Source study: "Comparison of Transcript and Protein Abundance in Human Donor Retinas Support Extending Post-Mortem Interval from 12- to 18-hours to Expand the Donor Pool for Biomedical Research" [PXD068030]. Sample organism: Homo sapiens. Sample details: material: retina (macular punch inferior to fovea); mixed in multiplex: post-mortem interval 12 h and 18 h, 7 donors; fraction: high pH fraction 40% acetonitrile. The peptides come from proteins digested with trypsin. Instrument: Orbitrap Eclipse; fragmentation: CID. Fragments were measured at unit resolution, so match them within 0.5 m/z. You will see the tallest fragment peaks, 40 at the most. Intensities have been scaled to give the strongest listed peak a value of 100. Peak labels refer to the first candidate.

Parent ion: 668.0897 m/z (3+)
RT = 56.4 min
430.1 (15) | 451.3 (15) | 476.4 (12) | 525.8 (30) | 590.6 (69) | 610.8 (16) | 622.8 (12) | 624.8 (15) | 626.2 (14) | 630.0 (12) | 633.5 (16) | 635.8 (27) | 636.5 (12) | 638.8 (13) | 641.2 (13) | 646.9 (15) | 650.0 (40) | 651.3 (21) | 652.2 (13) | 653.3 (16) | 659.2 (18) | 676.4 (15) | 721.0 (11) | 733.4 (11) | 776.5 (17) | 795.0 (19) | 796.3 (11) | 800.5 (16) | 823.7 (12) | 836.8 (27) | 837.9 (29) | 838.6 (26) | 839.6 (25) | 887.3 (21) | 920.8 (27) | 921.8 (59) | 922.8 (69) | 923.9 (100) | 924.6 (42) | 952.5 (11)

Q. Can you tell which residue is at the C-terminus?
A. Lysine, symbol K.

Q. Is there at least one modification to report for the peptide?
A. Yes. On the peptide: a TMTpro tag on the N-terminus, a TMTpro tag on K1 and a TMTpro tag on K9.

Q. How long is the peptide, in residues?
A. The peptide has 9 residues.

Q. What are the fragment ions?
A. y1 (451.3); y3 (676.4); y5 (952.5); y8++ (633.5); b2 (838.6); b3++ (476.4); b4++ (525.8); b5++ (590.6); b8++ (776.5); a3 (923.9)

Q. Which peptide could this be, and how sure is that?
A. [TMTpro]-K[TMTpro]TLVEFPQK[TMTpro]
Match confidence: firm